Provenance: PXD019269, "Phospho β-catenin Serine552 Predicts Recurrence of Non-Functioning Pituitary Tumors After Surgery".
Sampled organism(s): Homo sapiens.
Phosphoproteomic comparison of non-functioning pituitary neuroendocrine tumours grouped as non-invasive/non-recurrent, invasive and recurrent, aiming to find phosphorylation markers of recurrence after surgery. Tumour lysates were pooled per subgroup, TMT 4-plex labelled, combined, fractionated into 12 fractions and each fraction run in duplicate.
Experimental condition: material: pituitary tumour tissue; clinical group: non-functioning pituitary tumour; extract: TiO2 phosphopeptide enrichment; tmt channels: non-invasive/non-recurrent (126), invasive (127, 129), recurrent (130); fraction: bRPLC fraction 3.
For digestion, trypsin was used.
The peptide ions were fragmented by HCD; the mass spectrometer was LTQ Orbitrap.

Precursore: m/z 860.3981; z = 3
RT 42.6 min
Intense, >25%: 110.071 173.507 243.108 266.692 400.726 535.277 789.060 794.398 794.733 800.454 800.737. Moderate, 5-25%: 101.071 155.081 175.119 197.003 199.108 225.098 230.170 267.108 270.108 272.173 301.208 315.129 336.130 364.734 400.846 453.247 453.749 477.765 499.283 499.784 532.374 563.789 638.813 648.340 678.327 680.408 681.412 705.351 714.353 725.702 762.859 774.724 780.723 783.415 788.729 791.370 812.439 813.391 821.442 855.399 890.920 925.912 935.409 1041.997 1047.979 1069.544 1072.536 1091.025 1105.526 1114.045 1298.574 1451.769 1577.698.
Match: (tmt)-LREGDGPDGPADDGAGAQADLEHS
Probability correct: 90%
Modifications: a TMT 6/10/11-plex tag on the N-terminus
Elemental formula: C102[13C]4H164N31[15N]O43
Error: -0.4 ppm
Intensity explained: 43%
Backbone bonds with an ion: 11 of 23
Species: Homo sapiens
Measured neutral mass: 2578.172 Da
Explained peaks:
- 243.11: y2
- 400.73: b5²⁺
- 477.77: b7²⁺
- 1069.54: b8
- 535.28: b8²⁺
- 563.79: b9²⁺
- 705.35: b12²⁺
- 762.86: b13²⁺
- 791.37: b14²⁺
- 855.40: b16²⁺
- 890.92: b17²⁺
- 1047.98: b20²⁺
- 225.10: y2-H2O
- 783.42: b5-NH3
- 155.08: GP internal
- 267.11: EH internal
- 270.11: DGP internal
- 315.13: QAD internal
- 101.07: immonium Q
- 110.07: immonium H
- 230.17: cleaved tag